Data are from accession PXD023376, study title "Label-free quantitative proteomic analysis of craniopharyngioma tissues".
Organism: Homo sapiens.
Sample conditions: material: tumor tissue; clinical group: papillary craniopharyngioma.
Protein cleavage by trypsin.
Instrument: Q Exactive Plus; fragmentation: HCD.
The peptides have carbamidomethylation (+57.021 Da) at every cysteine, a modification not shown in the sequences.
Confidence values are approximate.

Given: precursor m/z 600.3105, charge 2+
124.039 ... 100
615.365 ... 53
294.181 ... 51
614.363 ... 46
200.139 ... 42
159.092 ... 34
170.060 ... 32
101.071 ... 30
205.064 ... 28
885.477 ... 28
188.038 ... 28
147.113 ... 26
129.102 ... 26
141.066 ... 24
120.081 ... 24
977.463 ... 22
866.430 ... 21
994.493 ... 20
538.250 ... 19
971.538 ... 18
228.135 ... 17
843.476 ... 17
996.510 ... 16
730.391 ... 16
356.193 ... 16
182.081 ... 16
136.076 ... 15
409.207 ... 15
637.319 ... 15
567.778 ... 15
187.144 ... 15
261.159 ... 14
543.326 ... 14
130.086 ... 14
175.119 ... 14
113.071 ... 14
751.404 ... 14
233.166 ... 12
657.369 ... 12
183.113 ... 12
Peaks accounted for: 175.119 is y1, 543.326 is y5, 657.369 is y6, 885.477 is y8, 996.510 is y9-NH3, 101.071 is imm(Q), 159.092 is imm(W)
Suggested sequence: WQDINPALSR 90%
Share of listed intensity explained: 15% | Protein: Dual oxidase 1 (DUOX1, Q9NRD9) | Protein positions: 450-459 | Protein's organism: Homo sapiens | Measured neutral mass: 1198.606 Da